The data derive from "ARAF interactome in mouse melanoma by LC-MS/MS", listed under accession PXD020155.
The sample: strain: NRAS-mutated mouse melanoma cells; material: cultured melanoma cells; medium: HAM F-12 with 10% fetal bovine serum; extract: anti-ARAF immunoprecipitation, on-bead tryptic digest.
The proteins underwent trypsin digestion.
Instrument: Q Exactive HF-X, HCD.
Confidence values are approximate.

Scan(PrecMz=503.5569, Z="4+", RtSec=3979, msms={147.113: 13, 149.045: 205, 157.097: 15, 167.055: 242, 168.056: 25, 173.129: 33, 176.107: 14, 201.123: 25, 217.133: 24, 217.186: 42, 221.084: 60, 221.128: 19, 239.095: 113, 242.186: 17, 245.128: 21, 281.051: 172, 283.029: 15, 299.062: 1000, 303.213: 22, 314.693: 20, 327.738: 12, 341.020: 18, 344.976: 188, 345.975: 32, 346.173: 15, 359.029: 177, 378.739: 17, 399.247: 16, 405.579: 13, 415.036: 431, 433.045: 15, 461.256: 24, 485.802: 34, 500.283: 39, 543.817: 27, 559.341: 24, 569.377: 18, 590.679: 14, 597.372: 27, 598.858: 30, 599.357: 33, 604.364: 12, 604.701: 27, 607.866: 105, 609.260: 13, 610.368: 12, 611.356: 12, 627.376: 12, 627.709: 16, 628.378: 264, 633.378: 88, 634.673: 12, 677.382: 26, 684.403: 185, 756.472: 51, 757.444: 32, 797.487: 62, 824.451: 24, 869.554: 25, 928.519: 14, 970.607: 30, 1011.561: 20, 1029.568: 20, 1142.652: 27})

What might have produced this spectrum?
ISIRVLDPFTIKPLDRK (0.98)

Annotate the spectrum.
y1 at 147.113 | y2 at 303.213 | y5 at 628.378 | y5++ at 314.693 | y6 at 756.472 | y6++ at 378.739 | y7 at 869.554 | y8 at 970.607 | y8++ at 485.802 | y9++ at 559.341 | y10++ at 607.866 | y10+++ at 405.579 | y15+++ at 604.364 | y16+++ at 633.378 | b2 at 201.123 | b5 at 569.377 | b7 at 797.487 | b7++ at 399.247 | b10 at 1142.652 | y5-H2O at 610.368 | y5-NH3 at 611.356 | y10-H2O++ at 598.858 | y10-NH3++ at 599.357 | a2 at 173.129 | internal-PFT at 346.173 | internal-PFTIKP at 684.403

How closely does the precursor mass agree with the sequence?
Against the calculated m/z of 503.5570, the error is -0.2 ppm.

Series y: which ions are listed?
y1, y2, y5, y6, y7, y8, y9, y10, y15 and y16.

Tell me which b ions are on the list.
b2, b5, b7 and b10.

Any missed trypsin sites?
Cleavage did not occur after R4 and R16; the total is 2.